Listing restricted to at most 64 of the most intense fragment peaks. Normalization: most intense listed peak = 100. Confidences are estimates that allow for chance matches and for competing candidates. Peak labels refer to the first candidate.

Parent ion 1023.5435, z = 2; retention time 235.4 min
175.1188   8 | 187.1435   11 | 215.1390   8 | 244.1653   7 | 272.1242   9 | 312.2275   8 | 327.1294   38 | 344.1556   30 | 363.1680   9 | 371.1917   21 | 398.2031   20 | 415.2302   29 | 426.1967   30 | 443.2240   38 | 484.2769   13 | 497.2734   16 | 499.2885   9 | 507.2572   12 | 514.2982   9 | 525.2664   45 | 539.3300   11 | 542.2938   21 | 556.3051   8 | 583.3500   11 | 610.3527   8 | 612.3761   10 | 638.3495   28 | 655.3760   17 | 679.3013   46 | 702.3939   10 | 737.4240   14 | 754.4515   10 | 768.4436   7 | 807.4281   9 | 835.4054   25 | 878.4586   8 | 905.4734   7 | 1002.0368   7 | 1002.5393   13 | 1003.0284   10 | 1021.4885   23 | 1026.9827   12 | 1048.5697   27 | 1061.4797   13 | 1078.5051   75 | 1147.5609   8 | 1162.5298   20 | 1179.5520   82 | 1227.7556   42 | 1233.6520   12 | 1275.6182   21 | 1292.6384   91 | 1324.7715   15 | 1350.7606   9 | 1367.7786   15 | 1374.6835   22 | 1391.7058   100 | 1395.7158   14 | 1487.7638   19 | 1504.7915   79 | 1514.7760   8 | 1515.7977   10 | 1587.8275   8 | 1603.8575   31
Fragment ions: y(7) 679.30 | y(8) +R 835.41 | y(9) +W 1021.49 | y(10) +G 1078.51 | y(11) +T 1179.55 | y(12) +L 1292.64 | y(13) +V 1391.71 | y(14) +I 1504.79 | y(15) +V 1603.86 | b(3) +[+43.0058]-KGD 344.16 | b(4) +V 443.22 | b(5) +V 542.29 | b(6) +I 655.38 | b(7) +V 754.45 | b(12) 1367.78 | y(3)-H2O 363.17 | y(10)-NH3 1061.48 | y(11)-NH3 1162.53 | y(12)-NH3 1275.62 | y(13)-NH3 1374.68 | y(14)-NH3 1487.76 | b(3)-NH3 327.13 | b(4)-NH3 426.20 | b(5)-NH3 525.27 | b(6)-NH3 638.35 | b(7)-NH3 737.42 | b(12)-NH3 1350.76 | a(4) 415.23 | a(5) 514.30 | int. LT-CO 187.14 | int. LT 215.14 | int. GDV 272.12 | int. VVI 312.23 | int. GDVV 371.19
Putative IDs:
- [+43.0058]-KGDVVIVLTGWRPGSGFTN (prob. 99%)
Modifications: carbamylation on the N-terminus; Chemical formula: C92H144N26O27; Calculated monoisotopic mass: 2045.0694 Da; Mass error: +1.5 ppm; Protein: Pyruvate kinase PKM (PKM, P14618); Protein positions: 505-523; Species: Homo sapiens; Precursor neutral mass: 2045.072 Da; Residues the ladder does not order: K1-D3, P13-N19

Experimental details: The sample under study is from Homo sapiens. Experimental condition: strain: LoVo. Peptide fragmentation: HCD.